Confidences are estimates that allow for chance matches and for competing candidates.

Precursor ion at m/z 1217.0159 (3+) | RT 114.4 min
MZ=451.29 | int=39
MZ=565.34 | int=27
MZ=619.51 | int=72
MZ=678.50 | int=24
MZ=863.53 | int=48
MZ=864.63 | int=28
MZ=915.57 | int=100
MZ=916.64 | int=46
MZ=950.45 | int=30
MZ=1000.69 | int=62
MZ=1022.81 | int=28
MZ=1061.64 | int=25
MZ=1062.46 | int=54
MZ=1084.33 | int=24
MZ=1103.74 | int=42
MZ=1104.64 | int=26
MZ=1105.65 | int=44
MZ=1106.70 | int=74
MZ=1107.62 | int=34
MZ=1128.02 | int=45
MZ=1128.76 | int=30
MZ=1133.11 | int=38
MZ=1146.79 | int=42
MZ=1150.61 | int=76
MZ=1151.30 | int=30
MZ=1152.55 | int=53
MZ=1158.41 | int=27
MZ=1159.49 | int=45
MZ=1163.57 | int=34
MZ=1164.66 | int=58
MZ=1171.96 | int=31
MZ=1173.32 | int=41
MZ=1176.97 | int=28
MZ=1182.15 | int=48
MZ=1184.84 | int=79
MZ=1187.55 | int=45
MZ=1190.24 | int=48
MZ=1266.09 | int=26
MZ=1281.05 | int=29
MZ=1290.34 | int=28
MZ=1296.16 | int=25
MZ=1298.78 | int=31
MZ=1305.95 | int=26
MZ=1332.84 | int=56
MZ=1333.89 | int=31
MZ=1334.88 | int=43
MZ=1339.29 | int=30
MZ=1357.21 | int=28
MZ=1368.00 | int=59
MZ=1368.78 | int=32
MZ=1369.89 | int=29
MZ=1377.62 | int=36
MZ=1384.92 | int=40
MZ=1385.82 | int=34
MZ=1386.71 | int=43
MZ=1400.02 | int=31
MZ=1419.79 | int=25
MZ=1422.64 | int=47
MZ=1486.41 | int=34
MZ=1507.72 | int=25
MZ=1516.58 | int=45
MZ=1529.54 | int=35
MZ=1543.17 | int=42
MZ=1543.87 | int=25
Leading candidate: (+304.21)-QSVPAQPGQTSPLLQYFGILLDQGQLNK(+304.21)
Confidence: strong
Mods: a TMTpro tag on the N-terminus and a TMTpro tag on K28; Elemental formula: C153[13C]14H268N38[15N]4O48; Monoisotopic mass: 3648.0172 Da; Precursor error: +2.4 ppm; Source protein: Clathrin heavy chain 1 (CLTC, Q00610); Peptide ends: one end was not made by the enzyme; Stretches of unproven order: Q1-V3, P4-Q6, P7-T10, L13-Y16, F17-I19, D22-Q23
Assigned peaks: {"y(1)": 451.29, "y(2)": 565.34, "b(3)": 619.51, "y(3)": 678.50, "y(5)": 863.53, "y(5) M+1": 864.63, "b(6)": 915.57, "b(6) M+1": 916.64, "b(16)^2": 1000.69, "y(16)^2": 1084.33, "y(7)": 1106.70, "y(7) M+1": 1107.62, "y(17)^2": 1133.11, "b(19)^2": 1159.49, "b(10)": 1298.78, "y(9)": 1332.84, "y(9) M+1": 1333.89, "y(22)^2": 1368.00, "b(23)-H2O^2": 1384.92, "b(24)^2": 1422.64, "b(25)^2": 1486.41, "b(26)^2": 1543.17}

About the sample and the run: The specimen is from Homo sapiens. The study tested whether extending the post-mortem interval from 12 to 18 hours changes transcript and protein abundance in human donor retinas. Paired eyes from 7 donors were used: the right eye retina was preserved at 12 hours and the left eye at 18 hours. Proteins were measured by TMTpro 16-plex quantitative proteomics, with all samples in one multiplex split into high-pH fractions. Sample details: material: retina (macular punch inferior to fovea); mixed in multiplex: post-mortem interval 12 h and 18 h, 7 donors; fraction: high pH fraction 40% acetonitrile. Digestion of the proteins employed trypsin. Acquisition details: instrument Orbitrap Eclipse, fragmentation CID. Fragment tolerance: 0.5 m/z.